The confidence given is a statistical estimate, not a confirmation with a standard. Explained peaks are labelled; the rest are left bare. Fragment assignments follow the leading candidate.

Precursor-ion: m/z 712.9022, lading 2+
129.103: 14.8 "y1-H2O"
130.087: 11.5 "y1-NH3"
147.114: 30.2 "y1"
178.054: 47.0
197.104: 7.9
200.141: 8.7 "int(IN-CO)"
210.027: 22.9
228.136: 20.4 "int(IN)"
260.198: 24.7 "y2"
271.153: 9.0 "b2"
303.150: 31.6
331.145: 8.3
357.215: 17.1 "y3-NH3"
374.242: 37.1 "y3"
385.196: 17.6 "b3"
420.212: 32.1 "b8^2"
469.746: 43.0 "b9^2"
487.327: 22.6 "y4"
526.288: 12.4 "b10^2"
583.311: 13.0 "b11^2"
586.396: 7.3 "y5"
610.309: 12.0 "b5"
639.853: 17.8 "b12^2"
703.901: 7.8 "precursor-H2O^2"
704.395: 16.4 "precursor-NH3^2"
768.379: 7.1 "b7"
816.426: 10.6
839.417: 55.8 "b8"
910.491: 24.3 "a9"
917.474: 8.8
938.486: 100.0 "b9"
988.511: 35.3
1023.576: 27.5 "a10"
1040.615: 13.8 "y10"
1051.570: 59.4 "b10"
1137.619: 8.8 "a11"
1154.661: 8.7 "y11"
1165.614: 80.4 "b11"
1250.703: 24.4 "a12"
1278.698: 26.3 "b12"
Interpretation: [Carbamidomethyl]-GRNPQTGAVINIK
Chance of being right: 0.65
Also possible: none close
Neutral mass: 1423.790 Da

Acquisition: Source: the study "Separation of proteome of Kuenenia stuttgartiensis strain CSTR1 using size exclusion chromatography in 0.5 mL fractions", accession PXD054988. Sample origin: Candidatus Kuenenia stuttgartensis. Conditions of this sample: run type: fraction series; strain: CSTR1; material: cell extract; extract: size exclusion fraction F3 (0.5 mL); fraction: F3. Proteins were subjected to digestion with trypsin. Acquisition: HCD on Orbitrap Fusion.